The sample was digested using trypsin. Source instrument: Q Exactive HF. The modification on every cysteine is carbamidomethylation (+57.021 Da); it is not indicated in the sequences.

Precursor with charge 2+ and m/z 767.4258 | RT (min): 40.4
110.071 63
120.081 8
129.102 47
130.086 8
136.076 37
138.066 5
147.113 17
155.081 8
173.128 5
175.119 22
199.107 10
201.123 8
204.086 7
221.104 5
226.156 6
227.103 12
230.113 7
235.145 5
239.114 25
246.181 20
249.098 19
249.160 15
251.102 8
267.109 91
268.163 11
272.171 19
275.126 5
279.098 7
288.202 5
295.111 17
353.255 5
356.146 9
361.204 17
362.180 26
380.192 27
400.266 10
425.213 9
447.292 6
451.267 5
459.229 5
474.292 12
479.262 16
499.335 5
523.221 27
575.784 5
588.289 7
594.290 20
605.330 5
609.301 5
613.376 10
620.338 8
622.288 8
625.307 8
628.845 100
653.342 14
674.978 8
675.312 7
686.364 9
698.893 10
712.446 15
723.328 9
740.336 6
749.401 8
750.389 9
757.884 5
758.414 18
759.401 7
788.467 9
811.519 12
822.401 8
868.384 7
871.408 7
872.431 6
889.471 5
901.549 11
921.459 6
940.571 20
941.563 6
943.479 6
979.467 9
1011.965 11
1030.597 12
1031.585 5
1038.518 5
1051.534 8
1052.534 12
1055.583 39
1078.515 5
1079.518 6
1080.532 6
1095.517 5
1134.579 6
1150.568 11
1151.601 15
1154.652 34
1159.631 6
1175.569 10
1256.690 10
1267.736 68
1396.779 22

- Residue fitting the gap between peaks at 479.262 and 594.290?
  The gap is 115.028, which matches aspartate (D), residue mass 115.027.

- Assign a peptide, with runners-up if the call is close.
  HELVDEVVNVKPR
Conf.: very strong, 99%

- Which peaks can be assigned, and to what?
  {"b2": 267.109, "y11": 1267.736, "imm. H": 110.071, "y9": 1055.583, "y10": 1154.652, "b3": 380.192, "b3-H2O": 362.180, "a2": 239.114, "y12": 1396.779, "y1": 175.119, "b5": 594.290, "b2-H2O": 249.098, "y2": 272.171, "parent-H2O 2+": 758.414, "b4": 479.262, "y6": 712.446, "y7": 811.519, "y12 2+": 698.893, "y5": 613.376, "y3": 400.266, "b6": 723.328, "b7": 822.401, "int. KP": 226.156, "b10": 1134.579, "b8": 921.459, "a4": 451.267, "y4": 499.335}

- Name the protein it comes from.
  Titin (A0A7M7QQV0), residues 1403 to 1415 (shared; other genes: 8).

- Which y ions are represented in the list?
  y1, y2, y3, y4, y5, y6, y7, y9, y10, y11 and y12.